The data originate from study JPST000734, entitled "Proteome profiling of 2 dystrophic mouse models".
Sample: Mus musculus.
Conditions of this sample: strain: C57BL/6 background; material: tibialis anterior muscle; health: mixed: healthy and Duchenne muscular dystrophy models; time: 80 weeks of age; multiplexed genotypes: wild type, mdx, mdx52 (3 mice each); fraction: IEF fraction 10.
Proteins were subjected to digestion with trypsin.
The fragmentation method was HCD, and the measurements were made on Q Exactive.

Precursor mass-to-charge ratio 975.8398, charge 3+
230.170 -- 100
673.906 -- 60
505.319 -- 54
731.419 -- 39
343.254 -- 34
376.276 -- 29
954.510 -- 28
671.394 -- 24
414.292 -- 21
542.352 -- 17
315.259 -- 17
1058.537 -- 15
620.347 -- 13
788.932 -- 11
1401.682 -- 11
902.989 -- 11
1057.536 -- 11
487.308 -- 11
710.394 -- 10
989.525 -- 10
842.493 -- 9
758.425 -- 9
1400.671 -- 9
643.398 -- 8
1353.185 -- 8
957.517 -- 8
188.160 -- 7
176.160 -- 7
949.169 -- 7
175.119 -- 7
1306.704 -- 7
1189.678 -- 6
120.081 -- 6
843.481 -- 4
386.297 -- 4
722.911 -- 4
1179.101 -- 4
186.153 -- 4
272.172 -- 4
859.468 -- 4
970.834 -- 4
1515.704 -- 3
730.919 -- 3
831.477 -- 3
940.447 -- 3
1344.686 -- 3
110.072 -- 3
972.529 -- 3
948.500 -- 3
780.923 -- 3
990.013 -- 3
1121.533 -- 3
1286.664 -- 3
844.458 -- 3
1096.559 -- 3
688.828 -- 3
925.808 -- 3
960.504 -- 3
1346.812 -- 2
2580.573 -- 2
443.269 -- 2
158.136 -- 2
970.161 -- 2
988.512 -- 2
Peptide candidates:
* [+229.1629]-LAQESTM[+15.9949]DVEN[+0.9840]DK[+229.1629]QQLDEK[+229.1629] [98%]
Error: +2.8 ppm; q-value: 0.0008
Explained peaks:
y1: 376.276
y2: 505.319
y3: 620.347
y7: 1346.812
y7^2: 673.906
y8^2: 731.419
y9^2: 788.932
y11^2: 902.989
y12^2: 960.504
b1: 343.254
b2: 414.292
b3: 542.352
b4: 671.394
b5: 758.425
b6: 859.468
b8: 1121.533
y2-18: 487.308
y5-18: 843.481
y5-17: 844.458
y6-17: 972.529
y8-17^2: 722.911
b8-64: 1057.536
b11-64: 1400.671
b12-64: 1515.704
a1: 315.259
a2: 386.297
a4: 643.398
a6: 831.477
prec-64^3: 954.510
prec-17^3: 970.161
intact tag: 230.170
b8-64 isotope: 1058.537
b11-64 isotope: 1401.682